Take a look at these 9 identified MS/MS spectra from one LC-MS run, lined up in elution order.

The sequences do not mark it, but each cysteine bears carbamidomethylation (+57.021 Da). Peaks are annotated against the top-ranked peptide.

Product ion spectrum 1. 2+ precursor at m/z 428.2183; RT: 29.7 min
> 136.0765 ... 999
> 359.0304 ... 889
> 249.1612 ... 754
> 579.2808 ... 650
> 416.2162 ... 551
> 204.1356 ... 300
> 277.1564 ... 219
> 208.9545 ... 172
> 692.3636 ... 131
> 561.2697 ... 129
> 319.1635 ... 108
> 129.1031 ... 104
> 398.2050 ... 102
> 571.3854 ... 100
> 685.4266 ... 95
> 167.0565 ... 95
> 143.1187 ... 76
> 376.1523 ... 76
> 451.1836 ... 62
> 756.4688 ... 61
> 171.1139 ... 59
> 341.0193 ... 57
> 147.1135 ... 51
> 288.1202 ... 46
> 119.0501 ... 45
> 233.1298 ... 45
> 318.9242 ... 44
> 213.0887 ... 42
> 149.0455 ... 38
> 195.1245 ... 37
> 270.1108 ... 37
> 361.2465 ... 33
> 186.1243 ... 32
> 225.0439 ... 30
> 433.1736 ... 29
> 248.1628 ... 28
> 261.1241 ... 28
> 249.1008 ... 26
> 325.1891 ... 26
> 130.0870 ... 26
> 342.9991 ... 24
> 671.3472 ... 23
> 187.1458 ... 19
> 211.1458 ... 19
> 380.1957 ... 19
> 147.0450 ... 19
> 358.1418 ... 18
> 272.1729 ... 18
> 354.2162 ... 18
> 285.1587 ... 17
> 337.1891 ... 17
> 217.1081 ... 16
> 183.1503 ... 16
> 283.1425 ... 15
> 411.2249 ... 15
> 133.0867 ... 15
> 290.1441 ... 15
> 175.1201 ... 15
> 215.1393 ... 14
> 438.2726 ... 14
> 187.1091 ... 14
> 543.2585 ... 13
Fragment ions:
  147.1135 y_1
  204.1356 y_2
  319.1635 y_3
  416.2162 y_4
  579.2808 y_5
  290.1441 y_5(2+)
  692.3636 y_6
  277.1564 b_2
  129.1031 y_1-18
  130.0870 y_1-17
  186.1243 y_2-18
  187.1091 y_2-17
  398.2050 y_4-18
  561.2697 y_5-18
  249.1612 a_2
  213.0887 internal PD
  233.1298 internal YP-28
  261.1241 internal YP
  270.1108 internal PDG
  376.1523 internal YPD
  433.1736 internal YPDG
  136.0765 Imm-Y
Match: YLYPDGK (prob. 0.99)

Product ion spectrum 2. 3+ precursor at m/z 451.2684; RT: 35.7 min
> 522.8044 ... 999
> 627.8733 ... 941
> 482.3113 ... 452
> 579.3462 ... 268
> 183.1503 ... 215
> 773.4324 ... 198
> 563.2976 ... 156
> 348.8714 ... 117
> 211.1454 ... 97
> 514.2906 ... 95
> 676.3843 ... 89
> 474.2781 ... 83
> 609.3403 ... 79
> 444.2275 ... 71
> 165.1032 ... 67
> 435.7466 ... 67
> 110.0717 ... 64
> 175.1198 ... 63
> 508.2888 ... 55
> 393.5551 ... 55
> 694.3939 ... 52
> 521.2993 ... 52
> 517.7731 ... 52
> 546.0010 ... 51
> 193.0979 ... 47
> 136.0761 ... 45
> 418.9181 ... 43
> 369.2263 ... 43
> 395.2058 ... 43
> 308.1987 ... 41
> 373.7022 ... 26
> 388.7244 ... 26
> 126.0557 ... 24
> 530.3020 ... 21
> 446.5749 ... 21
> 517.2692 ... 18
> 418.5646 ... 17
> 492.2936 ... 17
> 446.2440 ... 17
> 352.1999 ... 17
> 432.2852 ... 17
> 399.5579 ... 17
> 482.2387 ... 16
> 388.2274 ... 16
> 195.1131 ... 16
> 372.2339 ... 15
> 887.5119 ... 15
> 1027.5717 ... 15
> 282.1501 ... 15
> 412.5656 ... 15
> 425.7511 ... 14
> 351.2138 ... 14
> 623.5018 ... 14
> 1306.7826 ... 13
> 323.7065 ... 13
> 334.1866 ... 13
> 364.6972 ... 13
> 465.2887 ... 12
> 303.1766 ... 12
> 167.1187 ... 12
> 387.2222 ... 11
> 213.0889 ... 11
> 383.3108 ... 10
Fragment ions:
  175.1198 y_1
  369.2263 y_3
  482.3113 y_4
  694.3939 y_6
  425.7511 y_7(2+)
  474.2781 y_8(2+)
  522.8044 y_9(2+)
  348.8714 y_9(3+)
  579.3462 y_10(2+)
  627.8733 y_11(2+)
  418.9181 y_11(3+)
  195.1131 b_2
  308.1987 b_3
  435.7466 b_8(2+)
  492.2936 b_9(2+)
  351.2138 y_3-18
  352.1999 y_3-17
  465.2887 y_4-17
  676.3843 y_6-18
  1027.5717 y_9-17
  514.2906 y_9-17(2+)
  167.1187 a_2
  183.1503 internal PL-28
  211.1454 internal PL
  213.0889 internal PD
  563.2976 internal PPRPD
Match: PPLPPRPDLPPR (prob. 0.99)

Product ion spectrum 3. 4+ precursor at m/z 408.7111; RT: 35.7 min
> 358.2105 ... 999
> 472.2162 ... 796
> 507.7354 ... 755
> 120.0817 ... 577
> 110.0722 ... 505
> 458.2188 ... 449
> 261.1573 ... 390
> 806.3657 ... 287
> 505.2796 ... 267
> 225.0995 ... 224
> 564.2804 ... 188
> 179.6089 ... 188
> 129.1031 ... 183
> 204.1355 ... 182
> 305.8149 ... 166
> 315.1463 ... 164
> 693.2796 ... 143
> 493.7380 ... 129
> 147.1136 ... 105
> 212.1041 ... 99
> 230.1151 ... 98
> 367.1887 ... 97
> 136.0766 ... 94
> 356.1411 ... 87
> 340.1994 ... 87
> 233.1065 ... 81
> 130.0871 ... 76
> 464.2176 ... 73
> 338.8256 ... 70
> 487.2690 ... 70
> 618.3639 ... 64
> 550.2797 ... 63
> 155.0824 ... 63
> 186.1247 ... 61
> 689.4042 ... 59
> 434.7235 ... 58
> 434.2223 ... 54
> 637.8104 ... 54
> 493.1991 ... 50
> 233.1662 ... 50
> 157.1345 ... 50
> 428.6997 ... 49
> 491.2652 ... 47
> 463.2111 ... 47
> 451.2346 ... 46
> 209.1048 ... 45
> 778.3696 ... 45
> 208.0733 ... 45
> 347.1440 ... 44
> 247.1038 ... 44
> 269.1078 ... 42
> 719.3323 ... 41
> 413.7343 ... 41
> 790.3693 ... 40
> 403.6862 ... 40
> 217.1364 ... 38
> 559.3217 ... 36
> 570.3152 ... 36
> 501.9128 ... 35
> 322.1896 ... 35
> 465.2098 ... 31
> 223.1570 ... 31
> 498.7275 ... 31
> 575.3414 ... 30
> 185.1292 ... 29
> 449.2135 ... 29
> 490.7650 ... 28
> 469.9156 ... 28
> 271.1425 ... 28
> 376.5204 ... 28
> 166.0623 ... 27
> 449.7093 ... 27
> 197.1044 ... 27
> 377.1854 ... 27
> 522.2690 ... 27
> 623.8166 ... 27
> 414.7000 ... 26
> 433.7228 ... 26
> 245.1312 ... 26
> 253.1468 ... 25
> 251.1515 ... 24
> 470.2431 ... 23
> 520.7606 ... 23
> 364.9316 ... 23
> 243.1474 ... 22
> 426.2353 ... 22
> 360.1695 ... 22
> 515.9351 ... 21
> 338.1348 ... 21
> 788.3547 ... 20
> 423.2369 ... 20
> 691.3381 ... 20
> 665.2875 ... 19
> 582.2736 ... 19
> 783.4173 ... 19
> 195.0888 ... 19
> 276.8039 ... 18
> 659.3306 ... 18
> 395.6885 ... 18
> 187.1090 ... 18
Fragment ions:
  147.1136 y_1
  204.1355 y_2
  261.1573 y_3
  358.2105 y_4
  179.6089 y_4(2+)
  505.2796 y_5
  253.1468 y_5(2+)
  618.3639 y_6
  689.4042 y_7
  413.7343 y_8(2+)
  570.3152 y_11(2+)
  426.2353 y_12(3+)
  469.9156 y_13(3+)
  225.0995 b_2
  356.1411 b_3
  493.1991 b_4
  247.1038 b_4(2+)
  693.2796 b_6
  347.1440 b_6(2+)
  806.3657 b_7
  403.6862 b_7(2+)
  472.2162 b_8(2+)
  315.1463 b_8(3+)
  507.7354 b_9(2+)
  338.8256 b_9(3+)
  564.2804 b_10(2+)
  376.5204 b_10(3+)
  637.8104 b_11(2+)
  129.1031 y_1-18
  130.0871 y_1-17
  186.1247 y_2-18
  187.1090 y_2-17
  243.1474 y_3-18
  340.1994 y_4-18
  788.3547 b_7-18
  463.2111 b_8-18(2+)
  498.7275 b_9-18(2+)
  197.1044 a_2
  665.2875 a_6
  778.3696 a_7
  155.0824 internal PG
  157.1345 internal AL-28
  185.1292 internal AL
  209.1048 internal HA
  212.1041 internal PGG
  217.1364 internal FP-28
  223.1570 internal LH-28
  245.1312 internal FP
  251.1515 internal LH
  269.1078 internal HM
  322.1896 internal LHA
  451.2346 internal HAEL
  110.0722 Imm-H
  120.0817 Imm-F
Match: SHMHAELHALFPGGK (prob. 0.99)

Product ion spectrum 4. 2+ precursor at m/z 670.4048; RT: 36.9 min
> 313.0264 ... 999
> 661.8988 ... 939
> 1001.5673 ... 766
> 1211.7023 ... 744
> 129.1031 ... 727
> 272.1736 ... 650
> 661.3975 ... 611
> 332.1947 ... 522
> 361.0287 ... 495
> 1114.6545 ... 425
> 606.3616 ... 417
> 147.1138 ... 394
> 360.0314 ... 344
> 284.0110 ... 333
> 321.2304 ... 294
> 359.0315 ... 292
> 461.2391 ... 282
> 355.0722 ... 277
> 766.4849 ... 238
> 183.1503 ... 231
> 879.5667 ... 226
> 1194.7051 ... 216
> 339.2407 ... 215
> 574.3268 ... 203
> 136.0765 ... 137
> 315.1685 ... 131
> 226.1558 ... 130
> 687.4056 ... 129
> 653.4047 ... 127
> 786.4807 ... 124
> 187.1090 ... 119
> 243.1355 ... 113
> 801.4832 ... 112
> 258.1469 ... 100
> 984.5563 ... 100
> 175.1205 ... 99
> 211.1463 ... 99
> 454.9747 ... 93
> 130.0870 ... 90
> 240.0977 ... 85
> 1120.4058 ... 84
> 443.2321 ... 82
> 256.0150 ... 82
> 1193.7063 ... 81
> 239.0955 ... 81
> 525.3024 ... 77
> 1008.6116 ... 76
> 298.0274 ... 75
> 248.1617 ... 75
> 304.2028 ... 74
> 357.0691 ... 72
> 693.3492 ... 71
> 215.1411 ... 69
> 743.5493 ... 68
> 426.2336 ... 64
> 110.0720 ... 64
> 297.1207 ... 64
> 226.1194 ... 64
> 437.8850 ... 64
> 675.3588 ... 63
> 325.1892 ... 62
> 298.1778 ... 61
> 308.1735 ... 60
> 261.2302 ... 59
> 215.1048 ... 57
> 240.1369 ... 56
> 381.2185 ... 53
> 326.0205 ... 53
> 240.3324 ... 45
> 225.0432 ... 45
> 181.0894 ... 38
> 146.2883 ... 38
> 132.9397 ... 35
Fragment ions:
  147.1138 y_1
  332.1947 y_3
  461.2391 y_4
  574.3268 y_5
  687.4056 y_6
  786.4807 y_7
  1001.5673 y_9
  1114.6545 y_10
  1211.7023 y_11
  606.3616 y_11(2+)
  226.1558 b_2
  339.2407 b_3
  653.4047 b_6
  766.4849 b_7
  879.5667 b_8
  1008.6116 b_9
  1193.7063 b_11
  129.1031 y_1-18
  130.0870 y_1-17
  258.1469 y_2-17
  315.1685 y_3-17
  443.2321 y_4-18
  984.5563 y_9-17
  321.2304 b_3-18
  661.3975 parent-18(2+)
  661.8988 parent-17(2+)
  183.1503 internal PL-28
  211.1463 internal PL
  215.1411 internal LE-28
  243.1355 internal LE
  298.1778 internal PLS
  426.2336 internal PLSQ
  525.3024 internal PLSQV
Match: KPLSQVLLEGQK (prob. 0.99)

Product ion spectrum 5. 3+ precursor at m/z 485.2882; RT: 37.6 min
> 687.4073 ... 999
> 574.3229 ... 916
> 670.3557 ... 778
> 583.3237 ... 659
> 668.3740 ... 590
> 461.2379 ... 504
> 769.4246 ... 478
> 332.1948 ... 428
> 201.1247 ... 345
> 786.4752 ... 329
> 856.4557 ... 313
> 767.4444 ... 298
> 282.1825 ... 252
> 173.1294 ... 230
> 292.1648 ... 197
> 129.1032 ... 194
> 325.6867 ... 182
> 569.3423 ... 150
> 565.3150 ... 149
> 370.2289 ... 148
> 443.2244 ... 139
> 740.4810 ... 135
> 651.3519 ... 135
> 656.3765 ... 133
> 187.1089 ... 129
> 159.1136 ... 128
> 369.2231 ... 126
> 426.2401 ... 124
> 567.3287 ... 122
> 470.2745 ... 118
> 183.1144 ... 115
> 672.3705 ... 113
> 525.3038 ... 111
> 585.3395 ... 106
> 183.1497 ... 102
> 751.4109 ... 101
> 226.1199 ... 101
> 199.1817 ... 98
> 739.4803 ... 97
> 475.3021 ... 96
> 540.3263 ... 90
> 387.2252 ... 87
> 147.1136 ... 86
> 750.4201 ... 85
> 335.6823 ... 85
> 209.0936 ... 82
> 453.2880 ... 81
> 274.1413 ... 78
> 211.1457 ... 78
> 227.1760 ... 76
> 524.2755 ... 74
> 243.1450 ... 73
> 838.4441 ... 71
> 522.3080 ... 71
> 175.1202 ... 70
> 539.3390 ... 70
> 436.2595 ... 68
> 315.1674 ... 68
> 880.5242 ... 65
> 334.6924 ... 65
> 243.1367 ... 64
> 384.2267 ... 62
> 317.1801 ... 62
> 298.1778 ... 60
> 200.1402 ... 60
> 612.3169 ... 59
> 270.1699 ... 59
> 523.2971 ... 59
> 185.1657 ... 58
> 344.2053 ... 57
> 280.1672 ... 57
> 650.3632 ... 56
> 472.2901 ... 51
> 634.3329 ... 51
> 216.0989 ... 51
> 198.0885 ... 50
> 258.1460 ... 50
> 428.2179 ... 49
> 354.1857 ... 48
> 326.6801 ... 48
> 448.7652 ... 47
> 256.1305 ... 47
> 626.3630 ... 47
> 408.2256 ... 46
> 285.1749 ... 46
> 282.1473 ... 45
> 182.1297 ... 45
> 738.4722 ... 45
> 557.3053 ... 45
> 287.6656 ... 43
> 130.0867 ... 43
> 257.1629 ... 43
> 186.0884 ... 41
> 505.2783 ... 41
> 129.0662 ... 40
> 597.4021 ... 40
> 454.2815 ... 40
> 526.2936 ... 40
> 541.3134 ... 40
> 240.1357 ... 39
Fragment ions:
  147.1136 y_1
  332.1948 y_3
  461.2379 y_4
  574.3229 y_5
  287.6656 y_5(2+)
  687.4073 y_6
  344.2053 y_6(2+)
  786.4752 y_7
  243.1450 b_2
  453.2880 b_4
  668.3740 b_6
  334.6924 b_6(2+)
  767.4444 b_7
  384.2267 b_7(2+)
  880.5242 b_8
  129.1032 y_1-18
  130.0867 y_1-17
  257.1629 y_2-18
  258.1460 y_2-17
  315.1674 y_3-17
  443.2244 y_4-18
  448.7652 y_8-18(2+)
  226.1199 b_2-17
  436.2595 b_4-17
  522.3080 b_5-18
  650.3632 b_6-18
  651.3519 b_6-17
  325.6867 b_6-18(2+)
  750.4201 b_7-17
  173.1294 internal LS-28
  183.1144 internal LS-18
  183.1497 internal PL-28
  186.0884 internal GQ
  198.0885 internal SQ-18
  199.1817 internal LL-28
  201.1247 internal LS
  211.1457 internal PL
  216.0989 internal SQ
  227.1760 internal LL
  243.1367 internal LE
  280.1672 internal PLS-18
  298.1778 internal PLS
  426.2401 internal PLSQ
  428.2179 internal LEGQ
  525.3038 internal PLSQV
Match: NKPLSQVLLEGQK (prob. 0.99)

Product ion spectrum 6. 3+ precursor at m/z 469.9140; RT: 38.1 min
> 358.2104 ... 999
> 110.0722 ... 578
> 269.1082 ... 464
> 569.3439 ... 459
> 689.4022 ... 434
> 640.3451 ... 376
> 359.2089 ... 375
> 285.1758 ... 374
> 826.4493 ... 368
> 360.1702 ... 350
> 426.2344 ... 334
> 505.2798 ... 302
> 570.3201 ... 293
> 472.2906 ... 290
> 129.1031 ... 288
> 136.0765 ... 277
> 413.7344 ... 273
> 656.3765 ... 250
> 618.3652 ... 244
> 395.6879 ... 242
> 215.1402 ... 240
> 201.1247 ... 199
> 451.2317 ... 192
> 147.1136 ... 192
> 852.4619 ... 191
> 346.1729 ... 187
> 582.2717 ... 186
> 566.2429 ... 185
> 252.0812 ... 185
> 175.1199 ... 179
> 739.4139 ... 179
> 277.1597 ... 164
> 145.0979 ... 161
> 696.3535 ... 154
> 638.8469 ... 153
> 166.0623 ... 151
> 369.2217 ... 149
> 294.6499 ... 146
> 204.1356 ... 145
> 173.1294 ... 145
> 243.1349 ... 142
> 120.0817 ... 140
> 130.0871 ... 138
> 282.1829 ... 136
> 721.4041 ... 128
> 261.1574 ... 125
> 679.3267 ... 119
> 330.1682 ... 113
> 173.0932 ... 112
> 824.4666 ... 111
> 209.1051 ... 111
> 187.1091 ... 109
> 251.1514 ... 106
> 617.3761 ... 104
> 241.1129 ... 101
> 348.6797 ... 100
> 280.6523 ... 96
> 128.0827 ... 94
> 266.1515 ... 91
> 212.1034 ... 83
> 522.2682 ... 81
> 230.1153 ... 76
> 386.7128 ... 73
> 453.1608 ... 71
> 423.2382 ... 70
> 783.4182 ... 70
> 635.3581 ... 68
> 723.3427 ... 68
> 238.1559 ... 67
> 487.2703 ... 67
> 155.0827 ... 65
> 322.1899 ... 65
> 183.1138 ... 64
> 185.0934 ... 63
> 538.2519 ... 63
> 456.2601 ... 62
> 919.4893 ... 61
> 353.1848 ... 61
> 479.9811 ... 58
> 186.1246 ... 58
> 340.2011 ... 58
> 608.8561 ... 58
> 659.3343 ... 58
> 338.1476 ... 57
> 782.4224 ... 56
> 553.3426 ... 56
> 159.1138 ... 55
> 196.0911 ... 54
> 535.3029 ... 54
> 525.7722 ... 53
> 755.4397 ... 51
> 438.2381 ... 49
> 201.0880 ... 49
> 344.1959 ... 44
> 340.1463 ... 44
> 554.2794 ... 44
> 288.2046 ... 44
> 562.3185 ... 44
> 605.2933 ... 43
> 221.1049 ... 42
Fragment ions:
  147.1136 y_1
  204.1356 y_2
  261.1574 y_3
  358.2104 y_4
  505.2798 y_5
  618.3652 y_6
  689.4022 y_7
  413.7344 y_8(2+)
  570.3201 y_11(2+)
  638.8469 y_12(2+)
  426.2344 y_12(3+)
  269.1082 b_2
  340.1463 b_3
  582.2717 b_5
  360.1702 b_6(2+)
  395.6879 b_7(2+)
  129.1031 y_1-18
  130.0871 y_1-17
  186.1246 y_2-18
  187.1091 y_2-17
  340.2011 y_4-18
  241.1129 a_2
  554.2794 a_5
  212.1034 internal PGG
  322.1899 internal LHA
  338.1476 internal HAE
  451.2317 internal HAEL
  110.0722 Imm-H
  120.0817 Imm-F
Match: MHAELHALFPGGK (prob. 0.99)

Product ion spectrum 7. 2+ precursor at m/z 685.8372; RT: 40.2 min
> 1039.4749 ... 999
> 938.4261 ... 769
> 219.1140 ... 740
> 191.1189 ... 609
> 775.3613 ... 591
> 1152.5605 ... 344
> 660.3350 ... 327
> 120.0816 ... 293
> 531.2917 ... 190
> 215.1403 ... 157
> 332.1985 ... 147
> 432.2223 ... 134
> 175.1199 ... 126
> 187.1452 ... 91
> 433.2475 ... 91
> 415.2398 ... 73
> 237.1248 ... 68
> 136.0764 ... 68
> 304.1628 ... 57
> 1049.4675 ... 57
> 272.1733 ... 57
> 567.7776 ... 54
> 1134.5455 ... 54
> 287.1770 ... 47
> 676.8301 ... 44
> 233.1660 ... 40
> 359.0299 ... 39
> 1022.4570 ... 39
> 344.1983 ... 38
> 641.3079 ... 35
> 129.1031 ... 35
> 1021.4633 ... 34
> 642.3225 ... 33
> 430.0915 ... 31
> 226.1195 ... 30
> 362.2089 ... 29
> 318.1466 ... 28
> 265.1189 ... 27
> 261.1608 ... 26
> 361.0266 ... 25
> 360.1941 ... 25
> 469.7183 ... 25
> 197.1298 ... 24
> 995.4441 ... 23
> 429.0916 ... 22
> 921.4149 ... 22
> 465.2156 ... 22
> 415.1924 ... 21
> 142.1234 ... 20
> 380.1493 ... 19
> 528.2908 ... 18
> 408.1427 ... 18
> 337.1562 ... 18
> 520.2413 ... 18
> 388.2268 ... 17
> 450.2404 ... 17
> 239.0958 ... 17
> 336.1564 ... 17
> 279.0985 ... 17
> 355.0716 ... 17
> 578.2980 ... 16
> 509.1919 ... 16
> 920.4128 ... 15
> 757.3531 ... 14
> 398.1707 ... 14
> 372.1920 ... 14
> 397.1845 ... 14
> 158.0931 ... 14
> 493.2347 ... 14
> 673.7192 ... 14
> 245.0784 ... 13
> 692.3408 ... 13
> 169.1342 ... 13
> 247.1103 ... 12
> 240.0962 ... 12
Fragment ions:
  175.1199 y_1
  304.1628 y_2
  432.2223 y_3
  531.2917 y_4
  660.3350 y_5
  775.3613 y_6
  938.4261 y_7
  469.7183 y_7(2+)
  1039.4749 y_8
  520.2413 y_8(2+)
  1152.5605 y_9
  219.1140 b_2
  332.1985 b_3
  433.2475 b_4
  158.0931 y_1-17
  415.1924 y_3-17
  642.3225 y_5-18
  757.3531 y_6-18
  920.4128 y_7-18
  1021.4633 y_8-18
  1022.4570 y_8-17
  1134.5455 y_9-18
  567.7776 y_9-18(2+)
  641.3079 y_10-18(2+)
  415.2398 b_4-18
  578.2980 b_5-18
  191.1189 a_2
  676.8301 parent-18(2+)
  187.1452 internal LT-28
  197.1298 internal LT-18
  215.1403 internal LT
  233.1660 internal FL-28
  237.1248 internal TY-28
  245.0784 internal DE
  247.1103 internal TY-18
  261.1608 internal FL
  265.1189 internal TY
  279.0985 internal YD
  344.1983 internal FLT-18
  362.2089 internal FLT
  380.1493 internal TYD
  408.1427 internal YDE
  493.2347 internal LTYD
  509.1919 internal TYDE
  120.0816 Imm-F
  136.0764 Imm-Y
Match: AFLTYDEVQER (prob. 0.99)

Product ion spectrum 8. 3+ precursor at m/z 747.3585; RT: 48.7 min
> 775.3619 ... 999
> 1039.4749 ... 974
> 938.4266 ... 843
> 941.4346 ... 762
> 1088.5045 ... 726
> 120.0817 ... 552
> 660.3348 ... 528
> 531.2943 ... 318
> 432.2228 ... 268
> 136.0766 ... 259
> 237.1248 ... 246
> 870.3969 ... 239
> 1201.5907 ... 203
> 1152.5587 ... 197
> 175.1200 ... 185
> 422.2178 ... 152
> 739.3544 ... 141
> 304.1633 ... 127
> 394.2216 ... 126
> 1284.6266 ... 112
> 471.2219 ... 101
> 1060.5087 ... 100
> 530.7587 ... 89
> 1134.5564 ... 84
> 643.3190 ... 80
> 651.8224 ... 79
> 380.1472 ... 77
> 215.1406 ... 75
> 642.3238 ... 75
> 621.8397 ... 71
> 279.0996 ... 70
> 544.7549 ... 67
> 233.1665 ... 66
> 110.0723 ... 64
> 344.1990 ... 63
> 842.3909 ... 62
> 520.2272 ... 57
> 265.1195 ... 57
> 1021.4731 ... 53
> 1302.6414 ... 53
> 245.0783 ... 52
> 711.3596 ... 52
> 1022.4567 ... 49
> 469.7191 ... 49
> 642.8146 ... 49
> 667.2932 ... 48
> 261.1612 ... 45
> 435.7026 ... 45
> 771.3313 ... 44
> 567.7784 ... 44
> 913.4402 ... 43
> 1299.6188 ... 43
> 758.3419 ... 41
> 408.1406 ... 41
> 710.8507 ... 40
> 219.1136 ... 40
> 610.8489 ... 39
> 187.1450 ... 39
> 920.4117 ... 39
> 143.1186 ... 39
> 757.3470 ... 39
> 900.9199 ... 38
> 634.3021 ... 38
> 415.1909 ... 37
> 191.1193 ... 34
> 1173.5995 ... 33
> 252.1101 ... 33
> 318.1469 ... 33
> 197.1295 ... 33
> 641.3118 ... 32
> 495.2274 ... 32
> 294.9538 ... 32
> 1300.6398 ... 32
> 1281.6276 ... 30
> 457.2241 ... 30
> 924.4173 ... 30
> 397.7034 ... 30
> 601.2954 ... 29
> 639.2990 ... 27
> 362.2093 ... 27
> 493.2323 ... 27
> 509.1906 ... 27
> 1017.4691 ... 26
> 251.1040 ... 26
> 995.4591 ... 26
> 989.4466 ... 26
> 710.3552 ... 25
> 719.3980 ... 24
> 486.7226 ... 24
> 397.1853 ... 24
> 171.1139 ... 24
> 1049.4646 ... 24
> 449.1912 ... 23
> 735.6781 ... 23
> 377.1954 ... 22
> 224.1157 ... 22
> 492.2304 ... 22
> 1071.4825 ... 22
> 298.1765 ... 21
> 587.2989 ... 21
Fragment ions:
  175.1200 y_1
  304.1633 y_2
  432.2228 y_3
  531.2943 y_4
  660.3348 y_5
  775.3619 y_6
  938.4266 y_7
  469.7191 y_7(2+)
  1039.4749 y_8
  1152.5587 y_9
  1299.6188 y_10
  171.1139 b_2
  422.2178 b_4
  739.3544 b_7
  870.3969 b_8
  435.7026 b_8(2+)
  941.4346 b_9
  471.2219 b_9(2+)
  1088.5045 b_10
  544.7549 b_10(2+)
  1201.5907 b_11
  601.2954 b_11(2+)
  1302.6414 b_12
  651.8224 b_12(2+)
  642.3238 y_5-18
  757.3470 y_6-18
  758.3419 y_6-17
  920.4117 y_7-18
  1021.4731 y_8-18
  1022.4567 y_8-17
  1134.5564 y_9-18
  567.7784 y_9-18(2+)
  1281.6276 y_10-18
  641.3118 y_10-18(2+)
  900.9199 y_15-18(2+)
  924.4173 b_9-17
  1071.4825 b_10-17
  1284.6266 b_12-18
  642.8146 b_12-18(2+)
  143.1186 a_2
  394.2216 a_4
  711.3596 a_7
  913.4402 a_9
  1060.5087 a_10
  1173.5995 a_11
  187.1450 internal LT-28
  191.1193 internal AF-28
  197.1295 internal LT-18
  215.1406 internal LT
  219.1136 internal AF
  224.1157 internal NH-28
  233.1665 internal FL-28
  237.1248 internal TY-28
  245.0783 internal DE
  251.1040 internal YD-28
  252.1101 internal NH
  261.1612 internal FL
  265.1195 internal TY
  279.0996 internal YD
  318.1469 internal PGY
  344.1990 internal FLT-18
  362.2093 internal FLT
  380.1472 internal TYD
  408.1406 internal YDE
  449.1912 internal PGYM
  493.2323 internal LTYD
  509.1906 internal TYDE
  520.2272 internal PGYMA
  667.2932 internal PGYMAF
  110.0723 Imm-H
  120.0817 Imm-F
  136.0766 Imm-Y
Match: AVNHPGYMAFLTYDEVQER (prob. 0.99)

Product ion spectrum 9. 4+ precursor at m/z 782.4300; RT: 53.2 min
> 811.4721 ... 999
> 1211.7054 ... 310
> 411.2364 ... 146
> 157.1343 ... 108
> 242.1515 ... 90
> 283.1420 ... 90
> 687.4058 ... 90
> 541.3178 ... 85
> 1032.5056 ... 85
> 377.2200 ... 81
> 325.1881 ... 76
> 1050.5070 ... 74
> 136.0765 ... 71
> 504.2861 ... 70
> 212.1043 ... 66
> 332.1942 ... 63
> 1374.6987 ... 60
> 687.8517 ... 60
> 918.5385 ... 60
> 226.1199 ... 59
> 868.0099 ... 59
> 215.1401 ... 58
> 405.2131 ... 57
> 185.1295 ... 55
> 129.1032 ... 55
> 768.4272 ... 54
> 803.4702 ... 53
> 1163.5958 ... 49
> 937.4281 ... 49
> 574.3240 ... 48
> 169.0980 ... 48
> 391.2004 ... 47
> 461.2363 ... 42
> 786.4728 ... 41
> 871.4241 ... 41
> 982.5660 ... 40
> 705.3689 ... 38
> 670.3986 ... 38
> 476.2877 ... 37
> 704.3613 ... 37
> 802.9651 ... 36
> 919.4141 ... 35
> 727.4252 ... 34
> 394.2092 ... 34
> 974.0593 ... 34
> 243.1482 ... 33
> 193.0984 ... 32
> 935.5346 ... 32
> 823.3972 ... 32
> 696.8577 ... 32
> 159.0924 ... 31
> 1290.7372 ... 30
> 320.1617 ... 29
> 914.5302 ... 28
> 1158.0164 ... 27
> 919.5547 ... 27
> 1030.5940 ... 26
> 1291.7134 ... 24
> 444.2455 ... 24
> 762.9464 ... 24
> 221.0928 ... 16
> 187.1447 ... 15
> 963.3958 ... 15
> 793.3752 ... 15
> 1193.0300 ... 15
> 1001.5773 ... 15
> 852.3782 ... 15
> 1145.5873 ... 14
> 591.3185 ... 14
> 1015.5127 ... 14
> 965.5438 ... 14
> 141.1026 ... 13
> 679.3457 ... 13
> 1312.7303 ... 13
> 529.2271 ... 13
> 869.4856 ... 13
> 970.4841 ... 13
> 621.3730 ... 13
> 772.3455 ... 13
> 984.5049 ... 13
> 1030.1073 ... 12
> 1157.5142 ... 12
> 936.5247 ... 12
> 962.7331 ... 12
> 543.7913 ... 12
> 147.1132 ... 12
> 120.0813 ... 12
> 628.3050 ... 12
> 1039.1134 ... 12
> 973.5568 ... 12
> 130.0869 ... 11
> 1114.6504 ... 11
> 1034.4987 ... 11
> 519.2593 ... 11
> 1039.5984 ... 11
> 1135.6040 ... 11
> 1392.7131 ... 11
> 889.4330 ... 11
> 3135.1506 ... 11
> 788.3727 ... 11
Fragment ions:
  147.1132 y_1
  332.1942 y_3
  461.2363 y_4
  574.3240 y_5
  687.4058 y_6
  786.4728 y_7
  914.5302 y_8
  1001.5773 y_9
  1114.6504 y_10
  1211.7054 y_11
  670.3986 y_12(2+)
  727.4252 y_13(2+)
  762.9464 y_14(2+)
  811.4721 y_15(2+)
  541.3178 y_15(3+)
  868.0099 y_16(2+)
  918.5385 y_17(2+)
  982.5660 y_18(2+)
  1039.1134 y_19(2+)
  185.1295 b_2
  242.1515 b_3
  405.2131 b_4
  504.2861 b_5
  591.3185 b_6
  793.3752 b_8
  937.4281 b_10
  1050.5070 b_11
  1163.5958 b_12
  1392.7131 b_14
  129.1032 y_1-18
  130.0869 y_1-17
  802.9651 y_15-17(2+)
  973.5568 y_18-18(2+)
  974.0593 y_18-17(2+)
  1030.1073 y_19-18(2+)
  1030.5940 y_19-17(2+)
  919.4141 b_10-18
  1032.5056 b_11-18
  1145.5873 b_12-18
  1374.6987 b_14-18
  157.1343 a_2
  377.2200 a_4
  476.2877 a_5
  1135.6040 a_12
  141.1026 internal PA-28
  169.0980 internal PA
  187.1447 internal TI-28
  193.0984 internal GY-28
  215.1401 internal TI
  221.0928 internal GY
  243.1482 internal NK
  283.1420 internal PAN
  320.1617 internal GYV
  411.2364 internal PANK
  621.3730 internal PANKPL
  136.0765 Imm-Y
  803.4702 y_15-17(2+) M+1
Match: AIGYVSSDGSILQTIPANKPLSQVLLEGQK (prob. 0.90)

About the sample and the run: Taxon: Homo sapiens. Fragment ions were generated by HCD.